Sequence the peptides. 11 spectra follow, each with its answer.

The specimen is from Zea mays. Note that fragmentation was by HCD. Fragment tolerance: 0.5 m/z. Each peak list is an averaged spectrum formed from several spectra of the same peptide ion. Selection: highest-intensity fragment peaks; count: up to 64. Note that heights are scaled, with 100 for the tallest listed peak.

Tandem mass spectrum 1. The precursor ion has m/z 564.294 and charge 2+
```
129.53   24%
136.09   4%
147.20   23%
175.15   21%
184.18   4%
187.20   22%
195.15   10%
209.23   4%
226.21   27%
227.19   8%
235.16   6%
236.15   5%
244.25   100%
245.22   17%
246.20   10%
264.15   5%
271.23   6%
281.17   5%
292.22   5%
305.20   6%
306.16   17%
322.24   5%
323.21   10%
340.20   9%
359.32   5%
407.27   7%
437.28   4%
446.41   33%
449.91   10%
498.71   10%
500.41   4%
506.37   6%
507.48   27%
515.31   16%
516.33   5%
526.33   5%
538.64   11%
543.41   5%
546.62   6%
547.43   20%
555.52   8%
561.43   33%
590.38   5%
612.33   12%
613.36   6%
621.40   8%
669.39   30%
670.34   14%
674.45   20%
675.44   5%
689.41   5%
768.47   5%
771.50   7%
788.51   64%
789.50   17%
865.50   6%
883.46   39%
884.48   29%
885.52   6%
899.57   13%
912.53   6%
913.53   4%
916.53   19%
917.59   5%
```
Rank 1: NPQNLDSLAR
Assignment confidence: 0.99
Modified residues: none
Calculated mass: 1126.5731 Da
Peak annotations:
```
129.53   24% n/a
136.09   4% n/a
147.20   23% n/a
175.15   21% y1
184.18   4% a2
187.20   22% n/a
195.15   10% b2-NH3
209.23   4% n/a
226.21   27% n/a
227.19   8% n/a
235.16   6% n/a
236.15   5% n/a
244.25   100% n/a
245.22   17% n/a
246.20   10% y2
264.15   5% n/a
271.23   6% n/a
281.17   5% y5++
292.22   5% n/a
305.20   6% n/a
306.16   17% n/a
322.24   5% b3-H2O
323.21   10% b3-NH3
340.20   9% b3
359.32   5% y3
407.27   7% n/a
437.28   4% b4-NH3
446.41   33% y4
449.91   10% y8-H2O++
498.71   10% n/a
500.41   4% n/a
506.37   6% n/a
507.48   27% y9++
515.31   16% n/a
516.33   5% n/a
526.33   5% n/a
538.64   11% n/a
543.41   5% y5-H2O
546.62   6% n/a
547.43   20% n/a
555.52   8% precursor-H2O++
561.43   33% y5
590.38   5% n/a
612.33   12% n/a
613.36   6% n/a
621.40   8% n/a
669.39   30% n/a
670.34   14% n/a
674.45   20% y6
675.44   5% y6 iso1
689.41   5% n/a
768.47   5% n/a
771.50   7% y7-NH3
788.51   64% y7
789.50   17% y7 iso1
865.50   6% b8-NH3
883.46   39% n/a
884.48   29% n/a
885.52   6% n/a
899.57   13% y8-NH3
912.53   6% n/a
913.53   4% n/a
916.53   19% y8
917.59   5% y8 iso1
```

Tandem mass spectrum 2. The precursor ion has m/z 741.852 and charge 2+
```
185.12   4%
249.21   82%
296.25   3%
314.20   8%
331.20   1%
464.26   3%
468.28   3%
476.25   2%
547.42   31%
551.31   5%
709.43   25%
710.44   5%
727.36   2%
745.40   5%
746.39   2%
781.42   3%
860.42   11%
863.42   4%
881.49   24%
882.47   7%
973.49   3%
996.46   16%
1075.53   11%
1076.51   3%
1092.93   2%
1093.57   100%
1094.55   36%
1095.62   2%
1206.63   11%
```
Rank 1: LYLPDTATGSDDSK
Assignment confidence: 0.99
Modified residues: none
Calculated mass: 1481.6886 Da
Peak annotations:
```
185.12   4% n/a
249.21   82% a2
296.25   3% n/a
314.20   8% n/a
331.20   1% y3-H2O
464.26   3% y4
468.28   3% n/a
476.25   2% n/a
547.42   31% y11++
551.31   5% y5
709.43   25% y7
710.44   5% y7 iso1
727.36   2% n/a
745.40   5% n/a
746.39   2% n/a
781.42   3% n/a
860.42   11% n/a
863.42   4% y9-H2O
881.49   24% y9
882.47   7% y9 iso1
973.49   3% n/a
996.46   16% y10
1075.53   11% y11-H2O
1076.51   3% n/a
1092.93   2% n/a
1093.57   100% y11
1094.55   36% y11 iso1
1095.62   2% n/a
1206.63   11% y12
```

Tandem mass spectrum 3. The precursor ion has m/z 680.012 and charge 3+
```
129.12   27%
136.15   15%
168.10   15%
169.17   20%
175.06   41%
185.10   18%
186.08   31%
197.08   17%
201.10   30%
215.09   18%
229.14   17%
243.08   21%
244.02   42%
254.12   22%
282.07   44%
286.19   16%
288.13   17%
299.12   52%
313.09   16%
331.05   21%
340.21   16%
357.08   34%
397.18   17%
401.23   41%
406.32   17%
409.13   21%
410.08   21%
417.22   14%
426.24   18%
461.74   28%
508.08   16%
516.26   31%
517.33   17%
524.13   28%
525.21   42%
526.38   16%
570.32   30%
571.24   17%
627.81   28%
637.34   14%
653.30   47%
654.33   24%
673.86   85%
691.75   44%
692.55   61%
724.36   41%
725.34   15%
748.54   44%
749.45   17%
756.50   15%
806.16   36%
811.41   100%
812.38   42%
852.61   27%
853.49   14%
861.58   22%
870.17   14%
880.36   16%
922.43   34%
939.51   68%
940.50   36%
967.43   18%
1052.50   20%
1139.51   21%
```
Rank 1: QGLQ(+0.98)DLGADSLQSAHDLLR
Assignment confidence: 0.90
Not ruled out: QGLQDLGADSLQ(+0.98)SAHDLLR - 0.05
Too few site-determining ions to place the modification firmly.
Modified residues: deamidation on Q4
Calculated mass: 2037.0127 Da
Peak annotations (first sequence):
```
129.12   27% n/a
136.15   15% n/a
168.10   15% b2-H2O
169.17   20% n/a
175.06   41% y1
185.10   18% n/a
186.08   31% b2
197.08   17% n/a
201.10   30% y3++
215.09   18% n/a
229.14   17% n/a
243.08   21% n/a
244.02   42% n/a
254.12   22% n/a
282.07   44% b3-NH3
286.19   16% n/a
288.13   17% y2
299.12   52% b3
313.09   16% n/a
331.05   21% n/a
340.21   16% n/a
357.08   34% n/a
397.18   17% n/a
401.23   41% y3
406.32   17% y7++
409.13   21% n/a
410.08   21% n/a
417.22   14% n/a
426.24   18% n/a
461.74   28% n/a
508.08   16% n/a
516.26   31% y4
517.33   17% n/a
524.13   28% n/a
525.21   42% b5-H2O
526.38   16% b5-H2O iso1
570.32   30% y10++
571.24   17% n/a
627.81   28% y11++
637.34   14% y18+++
653.30   47% y5
654.33   24% y5 iso1
673.86   85% n/a
691.75   44% y13++
692.55   61% n/a
724.36   41% y6
725.34   15% y6 iso1
748.54   44% y14++
749.45   17% n/a
756.50   15% n/a
806.16   36% y15++
811.41   100% y7
812.38   42% y7 iso1
852.61   27% n/a
853.49   14% n/a
861.58   22% y16-H2O++
870.17   14% n/a
880.36   16% n/a
922.43   34% y8-NH3
939.51   68% y8
940.50   36% y8 iso1
967.43   18% n/a
1052.50   20% y9
1139.51   21% y10
```

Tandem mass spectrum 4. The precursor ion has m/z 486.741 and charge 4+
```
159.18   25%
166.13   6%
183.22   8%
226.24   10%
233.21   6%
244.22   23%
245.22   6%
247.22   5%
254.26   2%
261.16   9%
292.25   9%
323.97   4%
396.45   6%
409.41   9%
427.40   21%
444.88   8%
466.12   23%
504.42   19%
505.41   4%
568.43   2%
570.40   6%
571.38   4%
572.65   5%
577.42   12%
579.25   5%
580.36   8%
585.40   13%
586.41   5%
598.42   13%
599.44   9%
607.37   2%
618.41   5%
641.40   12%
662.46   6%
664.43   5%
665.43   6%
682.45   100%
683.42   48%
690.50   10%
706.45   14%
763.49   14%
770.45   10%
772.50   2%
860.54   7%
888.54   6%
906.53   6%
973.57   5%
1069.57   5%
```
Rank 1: LPHSYLMEYKPHDASR
Assignment confidence: 0.90
Modified residues: none
Calculated mass: 1942.9360 Da
Peak annotations:
```
159.18   25% n/a
166.13   6% n/a
183.22   8% a2
226.24   10% n/a
233.21   6% n/a
244.22   23% y2-H2O
245.22   6% n/a
247.22   5% n/a
254.26   2% n/a
261.16   9% n/a
292.25   9% n/a
323.97   4% n/a
396.45   6% n/a
409.41   9% n/a
427.40   21% n/a
444.88   8% n/a
466.12   23% n/a
504.42   19% n/a
505.41   4% n/a
568.43   2% n/a
570.40   6% a5
571.38   4% n/a
572.65   5% n/a
577.42   12% n/a
579.25   5% n/a
580.36   8% b5-H2O
585.40   13% y5
586.41   5% y5 iso1
598.42   13% b5
599.44   9% n/a
607.37   2% n/a
618.41   5% n/a
641.40   12% n/a
662.46   6% n/a
664.43   5% y6-H2O
665.43   6% n/a
682.45   100% y6
683.42   48% y6 iso1
690.50   10% n/a
706.45   14% n/a
763.49   14% n/a
770.45   10% n/a
772.50   2% n/a
860.54   7% n/a
888.54   6% n/a
906.53   6% n/a
973.57   5% y8
1069.57   5% n/a
```

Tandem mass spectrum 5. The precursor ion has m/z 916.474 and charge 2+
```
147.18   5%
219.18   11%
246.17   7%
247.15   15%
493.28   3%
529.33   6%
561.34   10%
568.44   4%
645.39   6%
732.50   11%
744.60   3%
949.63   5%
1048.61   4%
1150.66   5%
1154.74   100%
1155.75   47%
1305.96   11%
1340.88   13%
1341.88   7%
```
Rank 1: M(+15.99)VNMSVPIVLSVGDAQR
Assignment confidence: 0.85
Not ruled out: something unlisted - 0.15
Modified residues: oxidation on M1
Calculated mass: 1830.9332 Da
Peak annotations:
```
147.18   5% n/a
219.18   11% a2
246.17   7% n/a
247.15   15% b2
493.28   3% n/a
529.33   6% n/a
561.34   10% b5-H2O
568.44   4% n/a
645.39   6% y6
732.50   11% y7
744.60   3% n/a
949.63   5% n/a
1048.61   4% n/a
1150.66   5% n/a
1154.74   100% y11
1155.75   47% y11 iso1
1305.96   11% n/a
1340.88   13% y13
1341.88   7% y13 iso1
```

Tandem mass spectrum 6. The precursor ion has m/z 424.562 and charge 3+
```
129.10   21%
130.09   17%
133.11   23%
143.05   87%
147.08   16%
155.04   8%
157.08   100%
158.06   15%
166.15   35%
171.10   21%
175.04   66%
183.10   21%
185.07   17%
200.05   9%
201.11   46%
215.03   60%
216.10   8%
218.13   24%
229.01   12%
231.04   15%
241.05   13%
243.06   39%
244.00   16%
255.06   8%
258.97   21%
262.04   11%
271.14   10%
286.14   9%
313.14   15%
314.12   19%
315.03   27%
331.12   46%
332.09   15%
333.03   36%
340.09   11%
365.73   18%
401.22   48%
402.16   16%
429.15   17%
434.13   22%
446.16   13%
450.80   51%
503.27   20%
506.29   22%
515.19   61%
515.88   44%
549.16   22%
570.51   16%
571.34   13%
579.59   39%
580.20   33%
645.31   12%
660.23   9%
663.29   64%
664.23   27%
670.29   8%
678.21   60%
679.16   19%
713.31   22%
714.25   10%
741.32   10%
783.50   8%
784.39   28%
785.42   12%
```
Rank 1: LEEVAGNIDRR
Assignment confidence: 0.99
Modified residues: none
Calculated mass: 1270.6630 Da
Peak annotations:
```
129.10   21% n/a
130.09   17% n/a
133.11   23% n/a
143.05   87% n/a
147.08   16% n/a
155.04   8% n/a
157.08   100% y1-H2O
158.06   15% n/a
166.15   35% y2++
171.10   21% n/a
175.04   66% y1
183.10   21% n/a
185.07   17% n/a
200.05   9% n/a
201.11   46% n/a
215.03   60% a2
216.10   8% n/a
218.13   24% n/a
229.01   12% n/a
231.04   15% n/a
241.05   13% n/a
243.06   39% b2
244.00   16% n/a
255.06   8% n/a
258.97   21% n/a
262.04   11% n/a
271.14   10% n/a
286.14   9% n/a
313.14   15% y2-H2O
314.12   19% y2-NH3
315.03   27% n/a
331.12   46% y2
332.09   15% n/a
333.03   36% n/a
340.09   11% n/a
365.73   18% y6++
401.22   48% y7++
402.16   16% n/a
429.15   17% y3-NH3
434.13   22% n/a
446.16   13% y3
450.80   51% y8++
503.27   20% n/a
506.29   22% n/a
515.19   61% y9++
515.88   44% n/a
549.16   22% b10++
570.51   16% n/a
571.34   13% n/a
579.59   39% y10++
580.20   33% n/a
645.31   12% n/a
660.23   9% n/a
663.29   64% n/a
664.23   27% n/a
670.29   8% n/a
678.21   60% n/a
679.16   19% n/a
713.31   22% b7
714.25   10% b7 iso1
741.32   10% n/a
783.50   8% y7-H2O
784.39   28% n/a
785.42   12% n/a
```

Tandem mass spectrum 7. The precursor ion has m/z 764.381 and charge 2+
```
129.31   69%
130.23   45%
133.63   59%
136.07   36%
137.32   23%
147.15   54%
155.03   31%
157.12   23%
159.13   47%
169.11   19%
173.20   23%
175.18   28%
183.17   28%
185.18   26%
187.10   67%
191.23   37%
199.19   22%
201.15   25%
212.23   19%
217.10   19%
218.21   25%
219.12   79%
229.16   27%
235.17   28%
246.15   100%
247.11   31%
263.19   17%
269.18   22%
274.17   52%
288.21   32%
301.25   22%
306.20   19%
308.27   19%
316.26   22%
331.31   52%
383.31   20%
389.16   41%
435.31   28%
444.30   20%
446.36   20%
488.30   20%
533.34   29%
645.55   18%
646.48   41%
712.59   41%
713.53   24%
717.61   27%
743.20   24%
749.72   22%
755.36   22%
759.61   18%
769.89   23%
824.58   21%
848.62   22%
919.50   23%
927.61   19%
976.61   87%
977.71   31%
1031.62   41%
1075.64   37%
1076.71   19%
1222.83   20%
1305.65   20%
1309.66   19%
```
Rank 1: M(+15.99)ASFVGAMAISDLAK
Assignment confidence: 0.99
Modified residues: oxidation on M1
Calculated mass: 1526.7473 Da
Peak annotations:
```
129.31   69% n/a
130.23   45% n/a
133.63   59% n/a
136.07   36% n/a
137.32   23% n/a
147.15   54% y1
155.03   31% n/a
157.12   23% n/a
159.13   47% n/a
169.11   19% n/a
173.20   23% n/a
175.18   28% n/a
183.17   28% n/a
185.18   26% n/a
187.10   67% n/a
191.23   37% a2
199.19   22% n/a
201.15   25% b2-H2O or y2-NH3
212.23   19% n/a
217.10   19% n/a
218.21   25% y2
219.12   79% b2
229.16   27% n/a
235.17   28% n/a
246.15   100% n/a
247.11   31% n/a
263.19   17% n/a
269.18   22% n/a
274.17   52% n/a
288.21   32% b3-H2O
301.25   22% n/a
306.20   19% b3
308.27   19% n/a
316.26   22% n/a
331.31   52% y3
383.31   20% n/a
389.16   41% n/a
435.31   28% b4-H2O
444.30   20% n/a
446.36   20% y4
488.30   20% n/a
533.34   29% y5
645.55   18% n/a
646.48   41% y6
712.59   41% n/a
713.53   24% n/a
717.61   27% y7
743.20   24% n/a
749.72   22% n/a
755.36   22% precursor-H2O++
759.61   18% n/a
769.89   23% n/a
824.58   21% n/a
848.62   22% y8
919.50   23% y9
927.61   19% n/a
976.61   87% y10
977.71   31% y10 iso1
1031.62   41% n/a
1075.64   37% y11
1076.71   19% y11 iso1
1222.83   20% y12
1305.65   20% n/a
1309.66   19% y13
```

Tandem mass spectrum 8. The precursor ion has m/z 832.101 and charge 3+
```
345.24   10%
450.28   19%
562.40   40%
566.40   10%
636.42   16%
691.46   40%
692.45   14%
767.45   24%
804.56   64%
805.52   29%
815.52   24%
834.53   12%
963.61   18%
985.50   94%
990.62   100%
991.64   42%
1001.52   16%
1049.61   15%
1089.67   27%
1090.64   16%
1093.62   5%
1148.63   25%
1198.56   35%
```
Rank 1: NAAALQHQQSVEQVSVIESQLSK
Assignment confidence: 0.90
Modified residues: none
Calculated mass: 2493.2823 Da
Peak annotations:
```
345.24   10% n/a
450.28   19% n/a
562.40   40% y5
566.40   10% n/a
636.42   16% n/a
691.46   40% y6
692.45   14% y6 iso1
767.45   24% n/a
804.56   64% y7
805.52   29% y7 iso1
815.52   24% n/a
834.53   12% b8
963.61   18% y17++
985.50   94% n/a
990.62   100% y9
991.64   42% y9 iso1
1001.52   16% b19-H2O++
1049.61   15% b10
1089.67   27% y10
1090.64   16% y10 iso1
1093.62   5% n/a
1148.63   25% b11
1198.56   35% n/a
```

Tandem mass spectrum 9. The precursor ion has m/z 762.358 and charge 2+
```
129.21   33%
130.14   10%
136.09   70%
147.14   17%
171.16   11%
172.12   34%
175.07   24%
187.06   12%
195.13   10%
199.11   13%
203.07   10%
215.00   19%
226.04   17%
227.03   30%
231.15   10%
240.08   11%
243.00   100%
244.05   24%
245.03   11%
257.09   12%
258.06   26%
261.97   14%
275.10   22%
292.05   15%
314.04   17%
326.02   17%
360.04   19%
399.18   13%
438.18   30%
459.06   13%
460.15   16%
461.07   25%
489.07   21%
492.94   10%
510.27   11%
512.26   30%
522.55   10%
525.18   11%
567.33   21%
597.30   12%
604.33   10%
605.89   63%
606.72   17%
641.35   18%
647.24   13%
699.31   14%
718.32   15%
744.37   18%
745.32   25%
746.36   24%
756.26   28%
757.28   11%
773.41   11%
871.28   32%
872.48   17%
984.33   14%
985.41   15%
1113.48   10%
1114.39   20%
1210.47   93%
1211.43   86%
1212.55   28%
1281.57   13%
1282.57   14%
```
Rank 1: NGAAPEIDEDLHSR
Assignment confidence: 0.99
Modified residues: none
Calculated mass: 1522.7012 Da
Peak annotations:
```
129.21   33% n/a
130.14   10% n/a
136.09   70% n/a
147.14   17% n/a
171.16   11% n/a
172.12   34% b2
175.07   24% y1
187.06   12% n/a
195.13   10% n/a
199.11   13% n/a
203.07   10% n/a
215.00   19% a3
226.04   17% b3-NH3
227.03   30% n/a
231.15   10% n/a
240.08   11% n/a
243.00   100% b3
244.05   24% n/a
245.03   11% n/a
257.09   12% n/a
258.06   26% n/a
261.97   14% y2
275.10   22% n/a
292.05   15% n/a
314.04   17% b4
326.02   17% n/a
360.04   19% n/a
399.18   13% y3
438.18   30% n/a
459.06   13% n/a
460.15   16% n/a
461.07   25% n/a
489.07   21% n/a
492.94   10% y8++
510.27   11% n/a
512.26   30% y4
522.55   10% n/a
525.18   11% n/a
567.33   21% n/a
597.30   12% n/a
604.33   10% n/a
605.89   63% y10++
606.72   17% n/a
641.35   18% y11++
647.24   13% n/a
699.31   14% n/a
718.32   15% n/a
744.37   18% n/a
745.32   25% n/a
746.36   24% n/a
756.26   28% y6
757.28   11% y6 iso1
773.41   11% n/a
871.28   32% y7
872.48   17% y7 iso1
984.33   14% y8
985.41   15% n/a
1113.48   10% y9
1114.39   20% n/a
1210.47   93% y10
1211.43   86% y10 iso1
1212.55   28% n/a
1281.57   13% y11
1282.57   14% y11 iso1
```

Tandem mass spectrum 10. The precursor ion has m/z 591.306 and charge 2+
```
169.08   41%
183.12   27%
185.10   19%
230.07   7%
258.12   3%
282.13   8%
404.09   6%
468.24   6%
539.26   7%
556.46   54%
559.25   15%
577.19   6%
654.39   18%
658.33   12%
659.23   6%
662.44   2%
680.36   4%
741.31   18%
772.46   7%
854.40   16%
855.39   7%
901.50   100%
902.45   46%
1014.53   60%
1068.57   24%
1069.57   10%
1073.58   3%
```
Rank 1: LDVLSSYADAK
Assignment confidence: 0.90
Modified residues: none
Calculated mass: 1180.5976 Da
Peak annotations:
```
169.08   41% n/a
183.12   27% n/a
185.10   19% n/a
230.07   7% n/a
258.12   3% n/a
282.13   8% n/a
404.09   6% y4
468.24   6% y9-H2O++
539.26   7% n/a
556.46   54% n/a
559.25   15% n/a
577.19   6% n/a
654.39   18% y6
658.33   12% n/a
659.23   6% n/a
662.44   2% n/a
680.36   4% n/a
741.31   18% y7
772.46   7% n/a
854.40   16% y8
855.39   7% y8 iso1
901.50   100% n/a
902.45   46% n/a
1014.53   60% n/a
1068.57   24% y10
1069.57   10% y10 iso1
1073.58   3% n/a
```

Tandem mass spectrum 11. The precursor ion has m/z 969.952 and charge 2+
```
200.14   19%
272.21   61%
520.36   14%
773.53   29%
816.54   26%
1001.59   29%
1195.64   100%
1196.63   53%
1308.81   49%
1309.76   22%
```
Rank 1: NLM(+15.99)QQLGHDLDQEEPR
Assignment confidence: 0.90
Modified residues: oxidation on M3
Calculated mass: 1937.8901 Da
Peak annotations:
```
200.14   19% a2
272.21   61% y2
520.36   14% n/a
773.53   29% y6 or a7
816.54   26% n/a
1001.59   29% y8
1195.64   100% y10
1196.63   53% y10 iso1
1308.81   49% y11
1309.76   22% y11 iso1
```